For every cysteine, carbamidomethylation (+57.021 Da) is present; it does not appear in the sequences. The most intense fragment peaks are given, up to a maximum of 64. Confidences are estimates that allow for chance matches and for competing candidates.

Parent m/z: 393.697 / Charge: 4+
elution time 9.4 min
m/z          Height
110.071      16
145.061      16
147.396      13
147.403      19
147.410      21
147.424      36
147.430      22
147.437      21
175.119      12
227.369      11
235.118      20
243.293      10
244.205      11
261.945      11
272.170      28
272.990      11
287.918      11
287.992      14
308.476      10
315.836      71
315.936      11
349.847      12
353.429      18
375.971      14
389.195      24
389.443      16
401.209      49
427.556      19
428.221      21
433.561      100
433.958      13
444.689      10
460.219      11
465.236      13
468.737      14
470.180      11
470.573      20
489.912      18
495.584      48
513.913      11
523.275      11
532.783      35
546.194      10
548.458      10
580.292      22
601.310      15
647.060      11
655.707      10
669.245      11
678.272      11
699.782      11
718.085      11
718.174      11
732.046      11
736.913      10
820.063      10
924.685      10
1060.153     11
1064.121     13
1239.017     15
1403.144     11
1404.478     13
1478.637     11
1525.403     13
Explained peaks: 433.56 = y12^3, 401.21 = y11^3, 495.58 = y14^3, 532.78 = y10^2, 272.17 = y2, 389.20 = precursor-H2O^4, 580.29 = y5, 110.07 = H immonium, 389.44 = precursor-NH3^4, 145.06 = b2, 601.31 = y11^2, 468.74 = y9^2, 175.12 = y1, 460.22 = y9-NH3^2, 523.28 = y4
Assignment: SGEPHKAGEVGNHPR 0.99
Calculated mass: 1570.7601 Da

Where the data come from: Method used for fragmentation: HCD. Material: synthetic peptides.